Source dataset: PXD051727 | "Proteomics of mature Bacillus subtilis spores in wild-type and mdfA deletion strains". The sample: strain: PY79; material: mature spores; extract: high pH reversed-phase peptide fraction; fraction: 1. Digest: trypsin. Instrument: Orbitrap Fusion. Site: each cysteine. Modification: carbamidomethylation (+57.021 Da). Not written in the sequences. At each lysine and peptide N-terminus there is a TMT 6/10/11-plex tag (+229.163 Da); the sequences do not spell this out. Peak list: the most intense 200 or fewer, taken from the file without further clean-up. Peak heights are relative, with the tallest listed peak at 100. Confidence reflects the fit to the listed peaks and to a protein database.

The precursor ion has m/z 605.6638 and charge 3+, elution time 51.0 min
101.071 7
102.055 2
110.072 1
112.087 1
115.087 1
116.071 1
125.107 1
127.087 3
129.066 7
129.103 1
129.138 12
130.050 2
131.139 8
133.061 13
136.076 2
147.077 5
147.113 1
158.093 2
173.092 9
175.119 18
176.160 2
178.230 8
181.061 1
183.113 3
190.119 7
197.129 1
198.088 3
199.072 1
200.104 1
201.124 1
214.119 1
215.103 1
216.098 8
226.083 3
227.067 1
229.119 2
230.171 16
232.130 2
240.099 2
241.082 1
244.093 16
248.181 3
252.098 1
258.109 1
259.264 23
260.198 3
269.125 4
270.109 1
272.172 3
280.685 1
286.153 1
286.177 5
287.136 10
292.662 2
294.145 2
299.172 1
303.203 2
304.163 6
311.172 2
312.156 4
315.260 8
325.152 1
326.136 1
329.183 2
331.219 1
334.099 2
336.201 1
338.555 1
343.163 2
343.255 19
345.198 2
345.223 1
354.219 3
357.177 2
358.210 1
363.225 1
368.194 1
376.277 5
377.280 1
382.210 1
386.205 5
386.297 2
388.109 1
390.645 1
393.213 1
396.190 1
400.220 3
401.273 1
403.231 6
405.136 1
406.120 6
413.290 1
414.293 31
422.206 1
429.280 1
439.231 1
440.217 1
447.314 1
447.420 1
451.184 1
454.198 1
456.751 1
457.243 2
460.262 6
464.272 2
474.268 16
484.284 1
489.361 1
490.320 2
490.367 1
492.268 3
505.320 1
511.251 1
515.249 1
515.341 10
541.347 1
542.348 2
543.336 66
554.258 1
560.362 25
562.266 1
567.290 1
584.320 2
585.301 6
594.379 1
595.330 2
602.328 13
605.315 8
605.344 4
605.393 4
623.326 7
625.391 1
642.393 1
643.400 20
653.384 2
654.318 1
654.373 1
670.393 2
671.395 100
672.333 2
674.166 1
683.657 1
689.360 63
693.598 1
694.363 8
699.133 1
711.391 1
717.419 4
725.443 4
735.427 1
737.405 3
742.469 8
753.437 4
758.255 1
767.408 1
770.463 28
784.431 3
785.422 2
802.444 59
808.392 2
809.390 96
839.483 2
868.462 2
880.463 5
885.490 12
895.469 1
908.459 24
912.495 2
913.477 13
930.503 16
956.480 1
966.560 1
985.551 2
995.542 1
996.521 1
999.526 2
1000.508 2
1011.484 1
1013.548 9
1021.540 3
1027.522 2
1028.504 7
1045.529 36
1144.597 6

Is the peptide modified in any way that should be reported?
Yes. Modification list: deamidation on N6.

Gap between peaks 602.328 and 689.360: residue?
Delta = 87.032; match: serine (S) (residue mass 87.032).

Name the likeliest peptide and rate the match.
IAEQVN[Deamidated]QLSQAVER
Assignment confidence: secure, 99%

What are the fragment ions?
101.071 Imm-Q, 102.055 Imm-E, 112.087 Imm-R-NH3, 129.138 reporter, 131.139 reporter, 158.093 y1-NH3, 175.119 y1, 183.113 LS-H2O internal, 198.088 SQ-H2O internal, 200.104 QA internal, 201.124 LS internal, 215.103 VN[Deamidated] internal, 216.098 SQ internal, 229.119 VE internal, 230.171 cleaved tag, 240.099 EQ-H2O internal, 244.093 N[Deamidated]Q internal, 258.109 EQ internal, 286.153 y2-H2O, 287.136 y2-NH3, 292.662 y5-H2O 2+, 299.172 QAV internal, 304.163 y2, 311.172 QLS-H2O internal, 315.260 a1, 329.183 QLS internal, 343.163 QVN[Deamidated] internal, 343.255 b1, 357.177 EQV internal, 386.205 y3-NH3, 386.297 a2, 393.213 y7-NH3 2+, 400.220 LSQA internal, 403.231 y3, 414.293 b2, 456.751 y8-H2O 2+, 457.243 y4-NH3, 474.268 y4, 515.341 a3, 543.336 b3, 584.320 y5-H2O, 585.301 y5-NH3, 602.328 y5, 643.400 a4, 653.384 b4-H2O, 654.373 b4-NH3, 671.395 b4, 672.333 y6-NH3, 689.360 y6, 742.469 a5, 753.437 b5-NH3, 770.463 b5, 784.431 y7-H2O, 785.422 y7-NH3, 802.444 y7, 868.462 b6-NH3, 885.490 b6, 912.495 y8-H2O, 913.477 y8-NH3, 930.503 y8, 985.551 a7, 995.542 b7-H2O, 996.521 b7-NH3, 1013.548 b7, 1027.522 y9-H2O, 1028.504 y9-NH3, 1045.529 y9, 1144.597 y10

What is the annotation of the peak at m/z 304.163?
m/z 304.163 corresponds to y2, i.e. the last 2 residues (ER), charge 1+.

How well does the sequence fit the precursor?
The theoretical m/z is 605.6652, which gives an error of -2.3 ppm.

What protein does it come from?
Protein YxeE (yxeE, P54944), residues 78 to 91.

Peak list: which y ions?
y1, y2, y3, y4, y5, y6, y7, y8, y9 and y10.